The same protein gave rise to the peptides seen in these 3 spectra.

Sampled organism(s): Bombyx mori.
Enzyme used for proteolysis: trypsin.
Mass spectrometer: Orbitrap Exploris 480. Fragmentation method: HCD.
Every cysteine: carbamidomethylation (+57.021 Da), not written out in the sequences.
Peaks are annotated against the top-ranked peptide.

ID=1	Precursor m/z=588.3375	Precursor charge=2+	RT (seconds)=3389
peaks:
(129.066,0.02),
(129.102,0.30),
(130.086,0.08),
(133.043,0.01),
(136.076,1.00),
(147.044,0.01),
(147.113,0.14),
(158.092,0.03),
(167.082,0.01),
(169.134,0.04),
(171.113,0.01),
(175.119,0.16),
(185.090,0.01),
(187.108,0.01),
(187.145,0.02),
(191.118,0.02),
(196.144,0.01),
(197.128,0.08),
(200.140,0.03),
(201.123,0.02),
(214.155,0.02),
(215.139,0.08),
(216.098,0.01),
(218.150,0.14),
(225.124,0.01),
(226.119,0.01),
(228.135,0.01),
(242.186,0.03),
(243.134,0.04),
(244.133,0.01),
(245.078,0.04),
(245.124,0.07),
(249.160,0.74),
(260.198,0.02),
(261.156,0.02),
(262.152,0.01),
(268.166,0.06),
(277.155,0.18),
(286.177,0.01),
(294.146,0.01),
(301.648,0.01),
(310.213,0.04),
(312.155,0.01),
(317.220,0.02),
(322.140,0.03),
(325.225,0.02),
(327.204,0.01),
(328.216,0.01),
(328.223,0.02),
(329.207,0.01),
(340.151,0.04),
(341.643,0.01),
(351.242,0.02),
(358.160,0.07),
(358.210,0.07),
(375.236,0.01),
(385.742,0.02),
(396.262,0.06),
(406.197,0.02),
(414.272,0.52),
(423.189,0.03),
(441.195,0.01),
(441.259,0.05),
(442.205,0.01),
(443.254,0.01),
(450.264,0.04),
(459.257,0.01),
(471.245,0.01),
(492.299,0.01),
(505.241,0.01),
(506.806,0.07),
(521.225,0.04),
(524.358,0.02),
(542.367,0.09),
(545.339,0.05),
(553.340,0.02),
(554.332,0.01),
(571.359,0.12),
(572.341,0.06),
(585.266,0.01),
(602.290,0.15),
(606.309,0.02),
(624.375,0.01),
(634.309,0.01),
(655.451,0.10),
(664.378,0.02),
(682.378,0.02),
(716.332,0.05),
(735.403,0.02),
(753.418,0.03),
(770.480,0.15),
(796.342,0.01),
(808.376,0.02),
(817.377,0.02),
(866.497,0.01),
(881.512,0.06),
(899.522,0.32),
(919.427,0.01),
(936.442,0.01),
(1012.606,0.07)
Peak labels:
| m/z | ion |
|---|---|
| 147.11 | y1 |
| 218.15 | y2 |
| 317.22 | y3 |
| 414.27 | y4 |
| 542.37 | y5 |
| 655.45 | y6 |
| 770.48 | y7 |
| 385.74 | y7++ |
| 899.52 | y8 |
| 450.26 | y8++ |
| 1012.61 | y9 |
| 506.81 | y9++ |
| 277.16 | b2 |
| 406.20 | b3 |
| 521.23 | b4 |
| 634.31 | b5 |
| 129.10 | y1-H2O |
| 130.09 | y1-NH3 |
| 200.14 | y2-H2O |
| 201.12 | y2-NH3 |
| 396.26 | y4-H2O |
| 881.51 | y8-H2O |
| 441.26 | y8-H2O++ |
| 249.16 | a2 |
| 169.13 | int. PV-CO |
| 171.11 | int. VA |
| 197.13 | int. PV |
| 215.14 | int. LE-CO |
| 225.12 | int. LE-H2O |
| 242.19 | int. LK |
| 243.13 | int. LE |
| 245.08 | int. ED |
| 268.17 | int. PVA |
| 325.23 | int. KPV |
| 340.15 | int. LED-H2O |
| 358.16 | int. LED |
| 471.25 | int. LEDL |
| 136.08 | immonium Y |
Peptide matches:
1. YLEDLKPVAK (prob. 0.99)

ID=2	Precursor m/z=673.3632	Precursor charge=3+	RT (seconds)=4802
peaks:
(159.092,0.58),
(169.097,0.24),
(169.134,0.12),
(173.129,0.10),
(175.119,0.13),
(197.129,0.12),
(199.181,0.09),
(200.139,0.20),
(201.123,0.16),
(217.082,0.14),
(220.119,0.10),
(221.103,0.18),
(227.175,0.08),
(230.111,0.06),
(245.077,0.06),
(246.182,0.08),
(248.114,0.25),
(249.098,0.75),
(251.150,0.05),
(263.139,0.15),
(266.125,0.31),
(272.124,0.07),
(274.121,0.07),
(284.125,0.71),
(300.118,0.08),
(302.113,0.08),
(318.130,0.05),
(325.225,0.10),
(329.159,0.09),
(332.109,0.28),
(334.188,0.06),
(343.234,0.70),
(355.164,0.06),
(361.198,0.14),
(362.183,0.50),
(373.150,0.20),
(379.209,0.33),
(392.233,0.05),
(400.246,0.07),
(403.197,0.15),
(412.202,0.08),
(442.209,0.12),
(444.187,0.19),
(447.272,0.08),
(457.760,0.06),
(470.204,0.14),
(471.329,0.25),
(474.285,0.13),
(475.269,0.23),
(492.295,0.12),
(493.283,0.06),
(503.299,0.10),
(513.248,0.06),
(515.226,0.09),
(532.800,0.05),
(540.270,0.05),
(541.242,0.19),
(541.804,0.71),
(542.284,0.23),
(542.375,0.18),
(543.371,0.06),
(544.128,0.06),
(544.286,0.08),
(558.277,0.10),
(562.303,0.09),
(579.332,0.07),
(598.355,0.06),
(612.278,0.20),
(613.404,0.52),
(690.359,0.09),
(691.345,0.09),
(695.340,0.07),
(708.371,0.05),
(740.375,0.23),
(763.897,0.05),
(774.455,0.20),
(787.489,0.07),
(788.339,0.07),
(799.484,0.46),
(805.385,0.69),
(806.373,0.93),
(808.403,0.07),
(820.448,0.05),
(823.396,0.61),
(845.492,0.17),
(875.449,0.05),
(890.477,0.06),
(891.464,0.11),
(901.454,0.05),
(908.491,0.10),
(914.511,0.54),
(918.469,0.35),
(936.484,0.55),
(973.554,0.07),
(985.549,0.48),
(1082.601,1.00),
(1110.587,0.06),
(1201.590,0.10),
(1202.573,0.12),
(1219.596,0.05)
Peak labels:
| m/z | ion |
|---|---|
| 246.18 | y2 |
| 343.23 | y3 |
| 471.33 | y4 |
| 613.40 | y6 |
| 799.48 | y7 |
| 400.25 | y7++ |
| 914.51 | y8 |
| 457.76 | y8++ |
| 985.55 | y9 |
| 493.28 | y9++ |
| 1082.60 | y10 |
| 541.80 | y10++ |
| 763.90 | y14++ |
| 820.45 | y15++ |
| 266.13 | b2 |
| 379.21 | b3 |
| 492.30 | b4 |
| 579.33 | b5 |
| 708.37 | b6 |
| 823.40 | b7 |
| 412.20 | b7++ |
| 936.48 | b8 |
| 1219.60 | b11 |
| 325.23 | y3-H2O |
| 532.80 | y10-H2O++ |
| 248.11 | b2-H2O |
| 249.10 | b2-NH3 |
| 361.20 | b3-H2O |
| 362.18 | b3-NH3 |
| 474.29 | b4-H2O |
| 475.27 | b4-NH3 |
| 562.30 | b5-NH3 |
| 690.36 | b6-H2O |
| 691.35 | b6-NH3 |
| 805.39 | b7-H2O |
| 806.37 | b7-NH3 |
| 403.20 | b7-H2O++ |
| 918.47 | b8-H2O |
| 1201.59 | b11-H2O |
| 1202.57 | b11-NH3 |
| 908.49 | a8 |
| 169.10 | int. PA |
| 169.13 | int. PV-CO |
| 173.13 | int. LS-CO |
| 197.13 | int. PV |
| 199.18 | int. LL-CO |
| 200.14 | int. AK |
| 201.12 | int. LS |
| 217.08 | int. SE |
| 227.18 | int. LL |
| 245.08 | int. ED |
| 251.15 | int. HL |
| 274.12 | int. DW-CO |
| 284.13 | int. PAD |
| 302.11 | int. DW |
| 329.16 | int. WAA |
| 332.11 | int. SED |
| 373.15 | int. ADW |
| 444.19 | int. ADWA |
| 470.20 | int. PADW |
| 541.24 | int. PADWA |
| 612.28 | int. PADWAA |
| 159.09 | immonium W |
Peptide matches:
1. QHLLSEDLPADWAAKPVK (prob. 0.99)

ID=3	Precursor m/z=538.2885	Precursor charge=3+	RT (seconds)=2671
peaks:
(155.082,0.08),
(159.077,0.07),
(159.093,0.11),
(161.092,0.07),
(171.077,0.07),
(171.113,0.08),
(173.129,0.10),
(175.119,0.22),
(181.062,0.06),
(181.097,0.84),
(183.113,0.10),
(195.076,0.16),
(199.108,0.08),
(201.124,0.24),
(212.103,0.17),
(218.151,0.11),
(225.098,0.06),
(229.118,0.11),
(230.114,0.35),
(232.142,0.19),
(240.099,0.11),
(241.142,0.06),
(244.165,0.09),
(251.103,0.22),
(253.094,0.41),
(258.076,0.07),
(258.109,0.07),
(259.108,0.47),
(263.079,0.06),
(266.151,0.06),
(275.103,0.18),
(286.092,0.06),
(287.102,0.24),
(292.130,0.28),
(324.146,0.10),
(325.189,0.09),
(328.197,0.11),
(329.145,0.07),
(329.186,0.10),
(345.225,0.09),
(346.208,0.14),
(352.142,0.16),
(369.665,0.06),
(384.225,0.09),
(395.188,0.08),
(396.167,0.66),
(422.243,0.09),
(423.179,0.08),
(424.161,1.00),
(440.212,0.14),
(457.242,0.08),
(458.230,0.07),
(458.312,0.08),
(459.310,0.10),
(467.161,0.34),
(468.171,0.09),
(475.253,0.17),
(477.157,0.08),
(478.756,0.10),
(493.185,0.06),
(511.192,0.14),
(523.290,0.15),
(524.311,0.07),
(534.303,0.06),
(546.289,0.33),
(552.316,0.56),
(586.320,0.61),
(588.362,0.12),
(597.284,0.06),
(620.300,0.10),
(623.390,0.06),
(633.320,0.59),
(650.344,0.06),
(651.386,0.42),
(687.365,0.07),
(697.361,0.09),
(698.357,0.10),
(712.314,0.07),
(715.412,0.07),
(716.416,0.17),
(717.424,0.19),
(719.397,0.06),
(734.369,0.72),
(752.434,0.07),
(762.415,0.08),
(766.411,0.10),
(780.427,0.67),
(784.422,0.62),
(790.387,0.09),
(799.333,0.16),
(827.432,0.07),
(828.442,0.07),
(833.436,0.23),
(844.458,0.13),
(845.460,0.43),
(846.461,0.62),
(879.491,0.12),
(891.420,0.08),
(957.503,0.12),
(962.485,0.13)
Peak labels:
| m/z | ion |
|---|---|
| 218.15 | y2 |
| 346.21 | y3 |
| 475.25 | y4 |
| 546.29 | y5 |
| 633.32 | y6 |
| 734.37 | y7 |
| 833.44 | y8 |
| 962.49 | y9 |
| 384.23 | b4 |
| 241.14 | b5++ |
| 552.32 | b6 |
| 651.39 | b7 |
| 780.43 | b8 |
| 879.49 | b9 |
| 698.36 | b14++ |
| 201.12 | y2-NH3 |
| 328.20 | y3-H2O |
| 329.19 | y3-NH3 |
| 457.24 | y4-H2O |
| 458.23 | y4-NH3 |
| 534.30 | b6-H2O |
| 762.42 | b8-H2O |
| 623.39 | a7 |
| 752.43 | a8 |
| 266.15 | int. PPA |
| 329.15 | int. AEQ |
Peptide matches:
1. KTGPPAVEVTSAEQAK (prob. 0.99)

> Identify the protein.
Protein disulfide-isomerase (PDI, Q9GPH2).

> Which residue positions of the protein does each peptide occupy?
KTGPPAVEVTSAEQAK (129-144), YLEDLKPVAK (269-278), QHLLSEDLPADWAAKPVK (351-368).

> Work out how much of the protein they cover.
Residues covered: 44; residues in the protein: 494; coverage: 9%.